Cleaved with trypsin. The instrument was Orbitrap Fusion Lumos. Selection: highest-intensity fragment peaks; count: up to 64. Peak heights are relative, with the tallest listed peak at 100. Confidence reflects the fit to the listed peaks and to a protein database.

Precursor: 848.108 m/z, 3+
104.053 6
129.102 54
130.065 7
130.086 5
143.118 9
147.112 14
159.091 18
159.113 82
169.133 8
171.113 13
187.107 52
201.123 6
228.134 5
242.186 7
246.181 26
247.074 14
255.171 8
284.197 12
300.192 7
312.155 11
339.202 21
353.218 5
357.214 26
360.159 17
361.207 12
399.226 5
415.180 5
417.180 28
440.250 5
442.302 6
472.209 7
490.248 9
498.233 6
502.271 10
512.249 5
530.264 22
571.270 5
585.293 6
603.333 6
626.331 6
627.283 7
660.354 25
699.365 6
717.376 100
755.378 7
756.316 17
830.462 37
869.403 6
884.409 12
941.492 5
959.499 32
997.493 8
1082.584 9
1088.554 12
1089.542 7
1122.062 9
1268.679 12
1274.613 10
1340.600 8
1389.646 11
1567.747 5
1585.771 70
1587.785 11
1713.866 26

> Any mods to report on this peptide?
No, none.

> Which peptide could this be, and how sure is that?
* SVIGLMDIKPVDWEEIGGLEDVK (0.99)

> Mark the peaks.
- y7, 717.376
- a2, 159.113
- y14, 1585.771
- y1-H2O, 129.102
- b2, 187.107
- y8, 830.462
- y9, 959.499
- GLMD internal, 417.180
- y2, 246.181
- b4, 357.214
- y15, 1713.866
- y6, 660.354
- b4-H2O, 339.202
- imm W, 159.091
- PVDWEE internal, 756.316
- LMD internal, 360.159
- y1, 147.112
- MD internal, 247.074
- IG internal, 171.113
- b12, 1268.679
- IGL internal, 284.197
- y10, 1088.554
- y3, 361.207
- PVD internal, 312.155
- y12, 1389.646
- y11, 1274.613
- y4, 490.248
- y20^2, 1122.062
- IG-CO internal, 143.118
- IK internal, 242.186
- b3, 300.192
- y5, 603.333
- b12-NH3^2, 626.331
- y7-H2O, 699.365
- PVDW internal, 498.233
- imm M, 104.053
- GLED internal, 415.180
- y9-H2O, 941.492
- KPVD internal, 440.250
- IGG internal, 228.134
- y1-NH3, 130.086
- y14-H2O, 1567.747

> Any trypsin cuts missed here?
None present.

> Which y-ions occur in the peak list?
y1, y2, y3, y4, y5, y6, y7, y8, y9, y10, y11, y12, y14, y15 and y20.

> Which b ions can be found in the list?
b2, b3, b4 and b12.